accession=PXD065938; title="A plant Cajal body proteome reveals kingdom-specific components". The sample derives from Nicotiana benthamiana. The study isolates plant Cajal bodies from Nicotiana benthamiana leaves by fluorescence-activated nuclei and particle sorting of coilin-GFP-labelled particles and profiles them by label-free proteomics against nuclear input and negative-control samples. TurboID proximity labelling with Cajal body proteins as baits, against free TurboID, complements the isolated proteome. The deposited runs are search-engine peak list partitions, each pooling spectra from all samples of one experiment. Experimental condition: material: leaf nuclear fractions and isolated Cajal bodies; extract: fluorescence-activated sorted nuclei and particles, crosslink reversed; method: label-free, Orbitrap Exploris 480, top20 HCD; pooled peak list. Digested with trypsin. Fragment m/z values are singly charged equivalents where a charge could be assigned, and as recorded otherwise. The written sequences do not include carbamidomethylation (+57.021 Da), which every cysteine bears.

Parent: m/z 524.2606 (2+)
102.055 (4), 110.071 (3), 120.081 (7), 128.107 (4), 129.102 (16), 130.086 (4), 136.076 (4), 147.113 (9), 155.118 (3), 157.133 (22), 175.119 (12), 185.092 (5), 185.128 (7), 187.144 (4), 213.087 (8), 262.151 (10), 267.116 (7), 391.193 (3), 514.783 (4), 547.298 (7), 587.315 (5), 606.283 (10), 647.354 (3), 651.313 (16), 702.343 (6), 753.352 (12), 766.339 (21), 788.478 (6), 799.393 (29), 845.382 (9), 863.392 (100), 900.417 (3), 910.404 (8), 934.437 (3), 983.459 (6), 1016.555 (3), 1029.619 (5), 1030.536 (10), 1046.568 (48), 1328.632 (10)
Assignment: ALPDSEM[Oxidation]LR
Reliability: 99%
Modified residues: oxidation on M7
Theoretical neutral mass: 1046.5066 Da
Mass error: +0.0 ppm
Share of listed intensity explained: 54%
Precursor neutral mass: 1046.507 Da
Order taken from the database: A1-L2, S5-L8
Identified fragments:
m/z 102.055: immonium E
m/z 157.133: a2
m/z 175.119: y1
m/z 185.092: internal PD-CO
m/z 185.128: b2
m/z 213.087: internal PD
m/z 587.315: y5-CH4SO
m/z 651.313: y5
m/z 702.343: y6-CH4SO
m/z 766.339: y6
m/z 799.393: y7-CH4SO
m/z 845.382: y7-H2O
m/z 863.392: y7